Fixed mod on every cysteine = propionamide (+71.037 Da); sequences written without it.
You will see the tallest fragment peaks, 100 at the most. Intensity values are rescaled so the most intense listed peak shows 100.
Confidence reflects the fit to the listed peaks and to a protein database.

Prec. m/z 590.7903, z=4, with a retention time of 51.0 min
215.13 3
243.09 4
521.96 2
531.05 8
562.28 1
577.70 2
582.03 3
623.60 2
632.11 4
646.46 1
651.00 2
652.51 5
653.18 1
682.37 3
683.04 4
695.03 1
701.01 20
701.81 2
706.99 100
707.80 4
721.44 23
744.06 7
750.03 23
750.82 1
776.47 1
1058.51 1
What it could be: {"IEYSKDNFTSDFHTIATGVSK": "highly likely"}
PTMs: none
Chemical formula: C105H158N26O36
Calculated monoisotopic mass: 2359.1332 Da
Cleavages seen: 8 of 20
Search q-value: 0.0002
Neutral mass: 2359.132 Da
Peak identities:
| m/z | ion |
|---|---|
| 562.28 | y6 |
| 776.47 | y8 |
| 531.05 | y10^2 |
| 632.11 | y12^2 |
| 682.37 | y13^2 |
| 652.51 | y18^3 |
| 706.99 | y19^3 |
| 750.03 | y20^3 |
| 243.09 | b2 |
| 651.00 | b11^2 |
| 521.96 | y10-H2O^2 |
| 215.13 | a2 |
| 701.01 | y19-H2O^3 or y19-NH3^3 |

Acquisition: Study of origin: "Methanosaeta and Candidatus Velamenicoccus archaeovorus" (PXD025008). Sample conditions: run type: fraction series; organism: Methanosaeta and Candidatus Velamenicoccus archaeovorus (enrichment culture); material: cells; medium: methanogenic medium with limonene as carbon source; extract: 10 000 S pellet (10kS cells); fraction: gel slice 02. Cleaved with trypsin. The peptide ions were fragmented by CID; the mass spectrometer was LTQ Orbitrap Velos. Expect fragment mass errors of up to 0.5 m/z.